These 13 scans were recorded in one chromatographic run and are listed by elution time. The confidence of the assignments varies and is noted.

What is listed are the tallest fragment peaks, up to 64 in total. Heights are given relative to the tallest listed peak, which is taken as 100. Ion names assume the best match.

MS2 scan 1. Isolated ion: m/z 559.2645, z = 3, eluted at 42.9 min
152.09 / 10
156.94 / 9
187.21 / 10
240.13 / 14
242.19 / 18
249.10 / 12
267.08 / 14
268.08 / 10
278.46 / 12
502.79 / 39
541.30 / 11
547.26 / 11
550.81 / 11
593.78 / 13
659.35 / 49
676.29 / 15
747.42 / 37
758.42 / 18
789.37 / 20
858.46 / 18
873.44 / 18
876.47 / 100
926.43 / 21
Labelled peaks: b2-NH3 = 249.10, y5 = 547.26, y6 = 676.29, y7 = 789.37, y8 = 926.43
Shortlist:
* QHADNIAHLEDAGER: good, 90%
Modified residues: none
Chemical formula: C68H106N24O26
Bonds covered: 4 of 14
Protein match: Tripartite motif-containing protein 14 (Trim14, Q8BVW3)
Position in protein: 83-97

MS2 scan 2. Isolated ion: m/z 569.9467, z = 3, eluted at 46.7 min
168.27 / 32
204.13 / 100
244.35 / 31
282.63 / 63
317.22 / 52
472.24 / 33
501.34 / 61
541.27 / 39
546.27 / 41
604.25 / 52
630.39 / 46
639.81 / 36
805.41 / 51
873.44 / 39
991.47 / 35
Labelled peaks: y2 = 204.13, y3 = 317.22, y5 = 501.34, y15+++ = 546.27, b11++ = 604.25
Shortlist:
* APSNHQEADQEALLGK: good, 90%
Modified residues: none
Chemical formula: C71H114N22O27
Bonds covered: 4 of 15
Protein match: Equilibrative nucleoside transporter 3 (Slc29a3, Q99P65)
Position in protein: 19-34

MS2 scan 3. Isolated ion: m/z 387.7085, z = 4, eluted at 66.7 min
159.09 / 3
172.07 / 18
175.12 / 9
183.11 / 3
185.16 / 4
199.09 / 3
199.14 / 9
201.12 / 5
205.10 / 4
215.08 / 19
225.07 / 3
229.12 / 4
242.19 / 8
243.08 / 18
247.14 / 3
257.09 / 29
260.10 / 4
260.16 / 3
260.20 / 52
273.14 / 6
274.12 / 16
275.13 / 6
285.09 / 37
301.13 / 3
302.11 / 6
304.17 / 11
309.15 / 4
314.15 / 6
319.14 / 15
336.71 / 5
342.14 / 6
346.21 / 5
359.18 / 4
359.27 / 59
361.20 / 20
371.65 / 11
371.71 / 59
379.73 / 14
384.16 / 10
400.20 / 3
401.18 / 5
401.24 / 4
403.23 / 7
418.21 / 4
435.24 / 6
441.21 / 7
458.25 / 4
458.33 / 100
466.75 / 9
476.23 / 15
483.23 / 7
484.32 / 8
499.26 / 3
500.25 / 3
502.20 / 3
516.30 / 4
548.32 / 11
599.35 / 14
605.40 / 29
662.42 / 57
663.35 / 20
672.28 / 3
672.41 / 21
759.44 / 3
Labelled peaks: y1 = 175.12, b2 = 275.13, y5++ = 336.71, y6++ = 401.24, y7++ = 466.75, y8++ = 516.30, y5 = 672.41
Shortlist:
* HHLEVMEELVRR: good, 90%
Modified residues: none
Chemical formula: C66H110N22O19S
Bonds covered: 6 of 11
Protein match: Beta-glucuronidase (Gusb, P12265)
Position in protein: 421-432

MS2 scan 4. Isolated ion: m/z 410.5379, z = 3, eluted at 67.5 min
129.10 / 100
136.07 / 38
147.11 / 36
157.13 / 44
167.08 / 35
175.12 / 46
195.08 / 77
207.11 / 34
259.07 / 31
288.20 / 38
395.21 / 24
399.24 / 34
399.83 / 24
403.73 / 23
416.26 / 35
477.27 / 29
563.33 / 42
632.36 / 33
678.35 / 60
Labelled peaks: y1 = 175.12, b2-H2O = 259.07, y2 = 288.20, y6-NH3++ = 395.21, y3-NH3 = 399.24, y6++ = 403.73, y3 = 416.26, y7++ = 477.27, y4 = 563.33, y5 = 678.35
Shortlist:
* EM[Oxidation]FKDFQLR: firm, 99%
Modified residues: oxidation on M2
Chemical formula: C55H84N14O16S
Bonds covered: 7 of 8
Protein match: Disabled homolog 2 (Dab2, P98078)
Position in protein: 651-659

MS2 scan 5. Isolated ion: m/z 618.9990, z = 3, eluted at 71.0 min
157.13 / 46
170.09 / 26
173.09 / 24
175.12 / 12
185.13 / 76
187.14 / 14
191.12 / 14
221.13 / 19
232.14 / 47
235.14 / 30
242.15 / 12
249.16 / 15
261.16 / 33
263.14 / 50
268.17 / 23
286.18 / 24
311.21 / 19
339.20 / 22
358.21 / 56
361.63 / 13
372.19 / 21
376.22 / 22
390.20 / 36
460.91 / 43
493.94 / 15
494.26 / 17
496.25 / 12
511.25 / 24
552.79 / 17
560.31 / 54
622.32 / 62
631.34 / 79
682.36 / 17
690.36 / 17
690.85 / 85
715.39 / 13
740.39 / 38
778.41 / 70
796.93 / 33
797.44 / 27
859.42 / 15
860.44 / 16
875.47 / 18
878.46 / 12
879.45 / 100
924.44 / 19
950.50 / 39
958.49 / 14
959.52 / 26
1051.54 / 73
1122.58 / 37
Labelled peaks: y1 = 175.12, y2 = 232.14, a2 = 235.14, b2 = 263.14, y6++ = 358.21, b3 = 376.22, y11++ = 622.32, y12++ = 690.85, y13++ = 740.39, y14++ = 796.93, y15++ = 878.46, b10-H2O = 1122.58
Shortlist:
* VYIVHGVQEDLRVDGR: firm, 99%
Modified residues: none
Chemical formula: C81H131N25O25
Bonds covered: 8 of 15
Protein match: Exosome complex exonuclease RRP42 (Exosc7, Q9D0M0)
Position in protein: 12-27
Probable co-eluting peptide: LATATFAGIENK (2+), giving b2 = 185.13, y2 = 261.16, b3 = 286.18, y5 = 560.31, y6 = 631.34, y7 = 778.41, y8 = 879.45, y9 = 950.50, y10 = 1051.54

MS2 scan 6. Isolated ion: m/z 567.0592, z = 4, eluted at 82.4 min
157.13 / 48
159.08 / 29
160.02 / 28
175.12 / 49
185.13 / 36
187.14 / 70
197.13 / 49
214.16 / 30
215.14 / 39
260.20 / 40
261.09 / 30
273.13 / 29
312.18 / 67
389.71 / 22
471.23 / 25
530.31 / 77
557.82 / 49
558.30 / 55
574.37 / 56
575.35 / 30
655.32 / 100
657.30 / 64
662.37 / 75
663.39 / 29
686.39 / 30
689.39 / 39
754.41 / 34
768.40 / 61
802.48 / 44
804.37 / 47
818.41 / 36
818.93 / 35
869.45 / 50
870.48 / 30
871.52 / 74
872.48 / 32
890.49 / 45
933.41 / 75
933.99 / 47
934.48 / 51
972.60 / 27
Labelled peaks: a2 = 157.13, b2 = 185.13, y5 = 574.37, y6 = 689.39, y14++ = 754.41, y7 = 802.48, y15++ = 818.93, y16++ = 869.45, y17++ = 933.99, y9 = 972.60
Shortlist:
* LATLETEAAQHQAVIDGLTRK: good, 90%
Modified residues: none
Chemical formula: C97H165N29O33
Bonds covered: 9 of 20
Protein match: Protein phosphatase 1 regulatory subunit 21 (Ppp1r21, Q3TDD9)
Position in protein: 144-164

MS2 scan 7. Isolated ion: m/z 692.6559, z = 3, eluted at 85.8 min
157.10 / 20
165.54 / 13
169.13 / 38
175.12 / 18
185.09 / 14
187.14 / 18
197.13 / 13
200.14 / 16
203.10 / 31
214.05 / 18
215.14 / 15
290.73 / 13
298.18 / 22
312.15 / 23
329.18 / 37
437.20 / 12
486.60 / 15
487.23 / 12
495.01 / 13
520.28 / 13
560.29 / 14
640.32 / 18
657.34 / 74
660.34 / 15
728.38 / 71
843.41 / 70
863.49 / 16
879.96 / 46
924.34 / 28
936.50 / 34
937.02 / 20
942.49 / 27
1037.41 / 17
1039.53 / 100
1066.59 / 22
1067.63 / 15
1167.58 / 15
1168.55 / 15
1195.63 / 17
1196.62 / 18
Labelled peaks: PV-CO internal = 169.13, y1 = 175.12, PV internal = 197.13, PVD internal = 312.15, y5++ = 329.18, y9++ = 520.28, y4 = 560.29, y5-NH3 = 640.32, y5 = 657.34, y6 = 728.38, y7 = 843.41, b8 = 924.34, y8 = 942.49, b9 = 1037.41, y9 = 1039.53
Shortlist:
* TMDDM[Oxidation]GKEIPVDAPWQAR: tentative, 55%
* TM[Oxidation]DDMGKEIPVDAPWQAR: speculative, 30%
The fragments leave the site open.
Protein match: Amine oxidase [flavin-containing] A (Maoa, Q64133)
Position in protein: 130-147

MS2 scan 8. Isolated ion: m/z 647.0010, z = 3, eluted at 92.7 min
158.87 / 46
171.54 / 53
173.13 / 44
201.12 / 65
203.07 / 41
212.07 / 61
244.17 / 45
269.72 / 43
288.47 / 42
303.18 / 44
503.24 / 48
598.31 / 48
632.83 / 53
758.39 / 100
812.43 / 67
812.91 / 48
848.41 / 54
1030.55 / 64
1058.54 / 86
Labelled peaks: b2 = 203.07, y2 = 303.18, y9++ = 598.31, y13++ = 812.43
Shortlist:
* SDLETVVHQLEQEKQR: good, 90%
Modified residues: none
Chemical formula: C81H135N25O30
Bonds covered: 4 of 15
Protein match: Centrosomal protein of 135 kDa (Cep135, Q6P5D4)
Position in protein: 390-405

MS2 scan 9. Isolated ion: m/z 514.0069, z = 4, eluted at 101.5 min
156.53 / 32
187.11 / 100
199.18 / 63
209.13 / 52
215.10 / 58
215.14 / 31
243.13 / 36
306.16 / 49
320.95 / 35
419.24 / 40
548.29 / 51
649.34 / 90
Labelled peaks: a2 = 187.11, b2 = 215.10, y2 = 306.16, y3 = 419.24, y4 = 548.29, y5 = 649.34
Shortlist:
* DVYDDGKHVYLVTELMR: good, 90%
Modified residues: none
Chemical formula: C91H141N23O29S
Bonds covered: 5 of 16
Protein match: Ribosomal protein S6 kinase alpha-1 (Rps6ka1, P18653)
Position in protein: 466-482

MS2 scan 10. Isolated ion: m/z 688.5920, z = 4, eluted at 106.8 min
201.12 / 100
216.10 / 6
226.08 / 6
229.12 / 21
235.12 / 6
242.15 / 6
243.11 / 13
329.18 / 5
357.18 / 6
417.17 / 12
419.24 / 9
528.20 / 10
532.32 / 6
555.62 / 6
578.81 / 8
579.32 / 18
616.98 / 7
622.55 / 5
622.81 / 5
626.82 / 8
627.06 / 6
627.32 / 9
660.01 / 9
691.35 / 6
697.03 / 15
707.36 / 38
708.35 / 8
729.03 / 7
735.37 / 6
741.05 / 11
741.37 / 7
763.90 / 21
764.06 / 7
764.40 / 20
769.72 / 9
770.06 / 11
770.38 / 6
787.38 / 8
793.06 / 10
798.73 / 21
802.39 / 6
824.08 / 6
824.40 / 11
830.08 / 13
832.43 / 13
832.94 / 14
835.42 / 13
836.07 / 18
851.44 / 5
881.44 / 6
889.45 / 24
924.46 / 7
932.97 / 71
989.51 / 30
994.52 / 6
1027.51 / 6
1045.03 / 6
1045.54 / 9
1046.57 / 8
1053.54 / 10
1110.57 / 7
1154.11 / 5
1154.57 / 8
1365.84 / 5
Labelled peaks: a2 = 201.12, QS internal = 216.10, b2 = 229.12, LQ internal = 242.15, NQ internal = 243.11, a3 = 329.18, b3 = 357.18, QSSN internal = 417.17, y4 = 579.32, y16+++ = 660.01, y11++ = 707.36, y12++ = 763.90, y19+++ = 769.72, y20+++ = 798.73, y13++ = 832.43, y14++ = 889.45, y15-NH3++ = 924.46, y15++ = 932.97, y16++ = 989.51, y17-NH3++ = 1045.03, y17++ = 1053.54, y18++ = 1110.57
Shortlist:
* DLQSSNQLSNHISSLFREDQIYR picked at isotope +1: good, 90%
Modified residues: none
Chemical formula: C117H184N36O41
Bonds covered: 12 of 22

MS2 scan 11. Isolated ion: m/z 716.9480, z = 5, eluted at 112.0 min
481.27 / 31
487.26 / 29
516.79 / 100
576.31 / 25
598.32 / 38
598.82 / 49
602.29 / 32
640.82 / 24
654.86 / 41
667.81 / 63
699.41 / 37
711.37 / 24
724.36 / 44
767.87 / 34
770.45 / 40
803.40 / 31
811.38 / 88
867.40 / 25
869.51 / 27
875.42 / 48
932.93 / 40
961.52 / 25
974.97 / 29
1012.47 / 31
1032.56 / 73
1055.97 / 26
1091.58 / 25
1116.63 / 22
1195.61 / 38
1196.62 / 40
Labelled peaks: b8++ = 481.27, b9++ = 516.79, b10++ = 598.32, b10++ 13C = 598.82, y10++ = 602.29, b11++ = 654.86, y11++ = 667.81, y12++ = 724.36, y13++ = 767.87, y14++ = 811.38, y15++ = 875.42, y16++ = 932.93, b8 = 961.52, b9 = 1032.56, b10 = 1195.61
Shortlist:
* AFIHHELLAYLYSSADQSSLMEESAEQAQRR: good, 90%
Modified residues: none
Chemical formula: C155H238N44O52S
Bonds covered: 11 of 30
Protein match: Dynamin-2 (Dnm2, P39054)
Position in protein: 689-719

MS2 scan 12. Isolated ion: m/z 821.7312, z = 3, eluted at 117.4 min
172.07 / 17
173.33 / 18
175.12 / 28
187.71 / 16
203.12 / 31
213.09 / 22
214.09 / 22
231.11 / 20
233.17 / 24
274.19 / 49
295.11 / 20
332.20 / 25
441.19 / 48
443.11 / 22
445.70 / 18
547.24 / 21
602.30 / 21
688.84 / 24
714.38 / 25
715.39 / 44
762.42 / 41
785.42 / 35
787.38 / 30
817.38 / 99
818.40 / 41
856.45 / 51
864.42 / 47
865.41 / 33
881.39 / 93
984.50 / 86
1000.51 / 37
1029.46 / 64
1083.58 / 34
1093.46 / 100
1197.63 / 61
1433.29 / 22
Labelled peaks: y1 = 175.12, a2 = 203.12, b2 = 231.11, y7++ = 441.19, y9++ = 547.24, b5 = 602.30, b6 = 715.39, y15-H2O++ = 817.38, y7 = 881.39, b9 = 1000.51, y9-CH4SO = 1029.46, y9 = 1093.46
Shortlist:
* MVDQKLPGMIGSLPDPFGEEM[Oxidation]R: good, 90%
Modified residues: oxidation on M21
Chemical formula: C106H171N27O34S3
Bonds covered: 7 of 21
Protein match: Acid ceramidase (Asah1, Q9WV54)
Position in protein: 95-116

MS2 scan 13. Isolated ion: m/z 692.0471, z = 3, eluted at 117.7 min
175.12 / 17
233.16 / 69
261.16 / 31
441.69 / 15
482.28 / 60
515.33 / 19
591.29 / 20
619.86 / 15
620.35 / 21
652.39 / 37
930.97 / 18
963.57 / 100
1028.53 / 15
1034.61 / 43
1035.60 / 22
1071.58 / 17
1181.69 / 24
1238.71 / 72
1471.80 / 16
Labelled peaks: y1 = 175.12, a2 = 233.16, b2 = 261.16, y4 = 515.33, y11++ = 619.86, y11++ 13C = 620.35, y5 = 652.39, y8 = 963.57, y9 = 1034.61, y10 = 1181.69, y11 = 1238.71
Shortlist:
* FLNSGGFIGFAPTIHQIVR: good, 90%
Modified residues: none
Chemical formula: C98H148N26O24
Bonds covered: 8 of 18
Protein match: Multifunctional procollagen lysine hydroxylase and glycosyltransferase LH3 (Plod3, Q9R0E1)
Position in protein: 166-184

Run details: Origin (species): Mus musculus. Digest: trypsin. Run on Orbitrap Exploris 480, fragmented with HCD.